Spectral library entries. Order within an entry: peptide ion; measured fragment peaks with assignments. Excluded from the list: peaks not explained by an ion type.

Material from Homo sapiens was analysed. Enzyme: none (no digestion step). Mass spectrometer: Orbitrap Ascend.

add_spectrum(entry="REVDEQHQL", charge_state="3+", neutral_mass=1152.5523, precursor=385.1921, peak_list=[(110.071, 460, "H immonium"), (242.150, 129, "y2-H2O"), (243.135, 67, "y2-NH3"), (258.157, 121, "a2"), (269.124, 75, "b2-NH3"), (286.151, 960, "b2"), (357.225, 357, "a3"), (367.209, 92, "b3-H2O"), (394.184, 67, "QHQ internal"), (397.220, 153, "y3"), (447.711, 78, "b7(2+)"), (500.246, 999, "b4"), (508.253, 149, "y4-NH3"), (629.292, 139, "b5"), (739.336, 66, "b6-H2O"), (757.346, 369, "b6"), (1022.464, 157, "b8")])
Certainty: 0.99